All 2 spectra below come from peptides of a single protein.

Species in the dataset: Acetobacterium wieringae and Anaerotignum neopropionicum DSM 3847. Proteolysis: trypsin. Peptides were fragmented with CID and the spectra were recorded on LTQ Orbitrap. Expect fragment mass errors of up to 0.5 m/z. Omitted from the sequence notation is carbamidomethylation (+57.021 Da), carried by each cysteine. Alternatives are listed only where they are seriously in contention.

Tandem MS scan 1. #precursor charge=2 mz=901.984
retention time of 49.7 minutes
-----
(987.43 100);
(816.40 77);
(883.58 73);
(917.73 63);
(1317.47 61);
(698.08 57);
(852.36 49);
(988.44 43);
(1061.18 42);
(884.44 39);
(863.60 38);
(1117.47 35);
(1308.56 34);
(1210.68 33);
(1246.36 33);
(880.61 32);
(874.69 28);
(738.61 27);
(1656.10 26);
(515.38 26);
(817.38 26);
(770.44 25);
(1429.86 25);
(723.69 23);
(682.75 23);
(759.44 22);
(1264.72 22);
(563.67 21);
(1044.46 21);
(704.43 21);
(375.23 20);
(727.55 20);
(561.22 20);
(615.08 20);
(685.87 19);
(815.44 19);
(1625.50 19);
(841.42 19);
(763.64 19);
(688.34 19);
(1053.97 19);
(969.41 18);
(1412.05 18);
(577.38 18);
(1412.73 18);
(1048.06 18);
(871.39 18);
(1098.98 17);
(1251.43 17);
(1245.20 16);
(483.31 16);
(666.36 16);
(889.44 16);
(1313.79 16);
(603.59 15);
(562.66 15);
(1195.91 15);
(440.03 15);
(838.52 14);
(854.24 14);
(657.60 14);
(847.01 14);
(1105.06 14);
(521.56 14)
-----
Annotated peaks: 688.34 = y6; 759.44 = y7; 816.40 = y8; 988.44 = y10; 1117.47 = y11; 987.43 = b10; 1044.46 = b11; 1246.36 = b13; 1317.47 = b14; 440.03 = b5-H2O; 969.41 = b10-H2O; 817.38 = y8 M+1
Candidates, best first:
- AVTADDLEATGAMALLLK (99%)

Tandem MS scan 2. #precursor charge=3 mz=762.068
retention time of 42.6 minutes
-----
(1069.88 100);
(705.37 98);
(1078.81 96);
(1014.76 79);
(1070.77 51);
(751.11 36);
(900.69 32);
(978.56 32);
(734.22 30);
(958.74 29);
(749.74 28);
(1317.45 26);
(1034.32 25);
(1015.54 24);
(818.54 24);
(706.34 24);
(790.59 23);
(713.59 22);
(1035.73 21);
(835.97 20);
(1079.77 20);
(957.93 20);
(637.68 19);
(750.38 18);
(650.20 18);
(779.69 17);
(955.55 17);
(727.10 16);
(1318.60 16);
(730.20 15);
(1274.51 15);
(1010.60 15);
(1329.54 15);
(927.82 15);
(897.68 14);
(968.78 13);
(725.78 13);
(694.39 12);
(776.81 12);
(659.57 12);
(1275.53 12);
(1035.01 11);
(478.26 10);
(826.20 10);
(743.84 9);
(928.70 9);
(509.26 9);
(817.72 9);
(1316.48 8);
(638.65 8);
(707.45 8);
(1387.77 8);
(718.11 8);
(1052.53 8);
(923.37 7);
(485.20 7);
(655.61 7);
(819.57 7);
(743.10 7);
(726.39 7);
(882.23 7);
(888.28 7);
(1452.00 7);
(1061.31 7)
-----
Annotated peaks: 509.26 = y4; 705.37 = y6; 818.54 = y7; 955.55 = y8; 1274.51 = y11; 1387.77 = y12; 694.39 = y12^2; 730.20 = y13^2; 779.69 = y14^2; 835.97 = y15^2; 900.69 = y16^2; 957.93 = y17^2; 1014.76 = y18^2; 1078.81 = y19^2; 485.20 = b4; 897.68 = b8; 1010.60 = b9; 734.22 = b13^2; 790.59 = b14^2; 968.78 = b17^2; 1034.32 = b18^2; 1069.88 = b19^2; 1052.53 = y9-H2O; 706.34 = y6 M+1; 819.57 = y7 M+1; 1275.53 = y11 M+1
Candidates, best first:
- KQLDEIVALGFDHLPVCMAK (99%)

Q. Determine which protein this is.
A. Formate--tetrahydrofolate ligase (fhs_3, A0A1F2PFH9, Acetobacterium wieringae).

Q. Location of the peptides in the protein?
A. AVTADDLEATGAMALLLK (232-249), KQLDEIVALGFDHLPVCMAK (469-488).

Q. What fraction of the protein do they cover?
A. Coverage 7% (38/556 residues).